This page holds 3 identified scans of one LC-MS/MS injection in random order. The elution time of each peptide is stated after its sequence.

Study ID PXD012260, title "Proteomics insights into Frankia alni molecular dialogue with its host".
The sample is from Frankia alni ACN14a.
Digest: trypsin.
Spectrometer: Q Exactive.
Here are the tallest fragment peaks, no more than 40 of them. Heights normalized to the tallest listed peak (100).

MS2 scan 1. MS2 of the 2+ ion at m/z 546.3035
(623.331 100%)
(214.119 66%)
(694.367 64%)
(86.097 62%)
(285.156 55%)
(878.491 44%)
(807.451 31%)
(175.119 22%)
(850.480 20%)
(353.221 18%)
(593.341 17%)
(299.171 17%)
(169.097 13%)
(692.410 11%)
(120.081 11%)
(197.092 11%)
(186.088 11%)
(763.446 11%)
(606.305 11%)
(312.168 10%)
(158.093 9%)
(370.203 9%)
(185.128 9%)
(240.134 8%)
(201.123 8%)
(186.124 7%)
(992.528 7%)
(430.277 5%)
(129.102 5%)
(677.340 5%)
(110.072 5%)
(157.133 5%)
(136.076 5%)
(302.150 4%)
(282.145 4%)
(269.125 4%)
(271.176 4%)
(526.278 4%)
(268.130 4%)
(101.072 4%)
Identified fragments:
- 86.097: imm. L/I
- 120.081: imm. F
- 157.133: int AL-CO
- 158.093: y1-NH3
- 169.097: int AP
- 175.119: y1
- 185.128: int AL
- 186.088: int NA
- 186.124: a2
- 197.092: b2-NH3
- 214.119: b2
- 268.130: b3-NH3
- 285.156: b3
- 299.171: int NAL
- 302.150: int PGF
- 312.168: y5++
- 353.221: int ALAP
- 526.278: y4
- 606.305: y5-NH3
- 623.331: y5
- 677.340: y6-NH3
- 694.367: y6
- 807.451: y7
- 878.491: y8
- 992.528: y9
Candidate: VNALAPGFFR - 0.99
Probably mixed in: GALSAVYALAR [z=2] - y4 430.277, y5 593.341, y6 692.410, y7 763.446, y8 850.480
Retention time: 50.0 min

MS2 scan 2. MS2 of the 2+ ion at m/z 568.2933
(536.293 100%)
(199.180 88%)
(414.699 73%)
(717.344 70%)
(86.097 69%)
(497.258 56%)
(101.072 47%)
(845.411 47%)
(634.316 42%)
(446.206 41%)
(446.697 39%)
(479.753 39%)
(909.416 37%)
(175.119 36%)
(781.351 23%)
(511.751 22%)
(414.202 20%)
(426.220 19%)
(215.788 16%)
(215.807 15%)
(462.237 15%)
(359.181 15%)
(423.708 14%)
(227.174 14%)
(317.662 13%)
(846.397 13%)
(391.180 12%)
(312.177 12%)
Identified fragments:
- 86.097: imm. L/I
- 101.072: imm. Q
- 175.119: y1
- 199.180: a2
- 227.174: b2
- 312.177: y2
- 317.662: y5++
- 359.181: y6-CH4SO++
- 391.180: y6++
- 426.220: y3
- 446.697: y7-NH3++
- 479.753: y8-CH4SO++
- 497.258: y4
- 511.751: y8++
- 536.293: precursor-CH4SO++
- 634.316: y5
- 781.351: y6
- 845.411: y7-CH4SO
- 909.416: y7
Candidate: ILQM[Oxidation]HANHR - 0.99
Retention time: 4.9 min

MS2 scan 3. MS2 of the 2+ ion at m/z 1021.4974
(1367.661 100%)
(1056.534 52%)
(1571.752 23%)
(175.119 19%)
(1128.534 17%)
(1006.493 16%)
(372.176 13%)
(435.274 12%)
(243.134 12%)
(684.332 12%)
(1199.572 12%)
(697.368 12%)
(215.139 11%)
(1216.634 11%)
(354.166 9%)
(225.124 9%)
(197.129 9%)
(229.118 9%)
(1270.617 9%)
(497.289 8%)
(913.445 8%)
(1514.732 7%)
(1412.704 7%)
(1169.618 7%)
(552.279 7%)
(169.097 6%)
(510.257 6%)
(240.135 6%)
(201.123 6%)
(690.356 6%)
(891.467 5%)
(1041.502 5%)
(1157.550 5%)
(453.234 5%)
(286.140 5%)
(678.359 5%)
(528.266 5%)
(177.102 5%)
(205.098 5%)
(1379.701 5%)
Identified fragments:
- 169.097: int PA
- 175.119: y1
- 177.102: int GF-CO
- 205.098: int GF
- 215.139: a2
- 225.124: b2-H2O
- 240.135: int PAA
- 243.134: b2
- 286.140: int EVG
- 354.166: b3-H2O
- 372.176: b3
- 435.274: y3
- 453.234: b4-H2O
- 510.257: b5-H2O
- 528.266: b5
- 684.332: y12++
- 697.368: y5
- 913.445: y7
- 1041.502: y8
- 1128.534: y9
- 1199.572: y10
- 1270.617: y11
- 1367.661: y12
- 1514.732: y13
- 1571.752: y14
Candidate: EIEVGFPAASQTDFDFIR - 0.99
Probably mixed in: DLAQHIAAADPLYVTADQIPNEVLEAER [z=3] - b2 229.118, b6 678.359, b9 891.467, b10 1006.493, y9 1056.534, y10 1169.618, b12 1216.634, b13 1379.701, y12 1412.704
Retention time: 58.0 min